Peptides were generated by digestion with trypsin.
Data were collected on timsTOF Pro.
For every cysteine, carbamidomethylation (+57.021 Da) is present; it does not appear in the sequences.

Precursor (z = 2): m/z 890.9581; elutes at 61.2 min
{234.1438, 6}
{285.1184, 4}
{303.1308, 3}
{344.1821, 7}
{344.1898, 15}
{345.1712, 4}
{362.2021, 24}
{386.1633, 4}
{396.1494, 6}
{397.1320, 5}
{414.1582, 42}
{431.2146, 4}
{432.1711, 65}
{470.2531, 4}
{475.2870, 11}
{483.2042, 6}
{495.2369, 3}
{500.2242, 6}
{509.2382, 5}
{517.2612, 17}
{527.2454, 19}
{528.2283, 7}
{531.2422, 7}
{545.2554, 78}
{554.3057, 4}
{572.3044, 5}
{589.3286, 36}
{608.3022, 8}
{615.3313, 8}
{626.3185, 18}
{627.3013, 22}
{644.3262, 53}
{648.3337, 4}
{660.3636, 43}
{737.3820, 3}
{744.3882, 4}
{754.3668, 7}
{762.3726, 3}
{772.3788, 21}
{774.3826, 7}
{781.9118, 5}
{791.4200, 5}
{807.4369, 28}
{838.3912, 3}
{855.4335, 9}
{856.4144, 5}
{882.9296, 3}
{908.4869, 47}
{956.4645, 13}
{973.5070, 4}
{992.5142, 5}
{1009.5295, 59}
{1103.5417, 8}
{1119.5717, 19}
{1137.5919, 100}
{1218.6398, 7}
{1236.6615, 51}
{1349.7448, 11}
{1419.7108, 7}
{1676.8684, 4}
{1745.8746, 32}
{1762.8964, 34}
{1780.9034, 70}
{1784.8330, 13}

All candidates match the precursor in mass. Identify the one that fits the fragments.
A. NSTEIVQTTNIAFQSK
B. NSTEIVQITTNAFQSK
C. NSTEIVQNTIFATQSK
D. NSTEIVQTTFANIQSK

NSTEIVQTTFANIQSK, choice D. Number of matched b and y ions: 14 for A, 12 for B, 12 for C and 17 for D.

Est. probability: 99%
Peak labels: y10 = 1137.5919, b5 = 545.2554, precursor = 1780.9034, b4 = 432.1711, y9 = 1009.5295, b6 = 644.3262, y11 = 1236.6615, y8 = 908.4869, y6 = 660.3636, b4-H2O = 414.1582, y5 = 589.3286, y7 = 807.4369, y3 = 362.2021, b6-NH3 = 627.3013, b7 = 772.3788, y10-H2O = 1119.5717, b5-H2O = 527.2454, b6-H2O = 626.3185, a5 = 517.2612, y3-H2O = 344.1898, b9-H2O = 956.4645, y4 = 475.2870, y12 = 1349.7448, b8-H2O = 855.4335, b10-H2O = 1103.5417, b7-H2O = 754.3668, b5-NH3 = 528.2283, internal TEI = 344.1821, y11-H2O = 1218.6398, b13 = 1419.7108, y2 = 234.1438, y14-NH3²⁺ = 781.9118, y9-NH3 = 992.5142, y5-NH3 = 572.3044, b8-NH3 = 856.4144, b3-H2O = 285.1184, internal STEI = 431.2146, a7 = 744.3882, y3-NH3 = 345.1712, b3 = 303.1308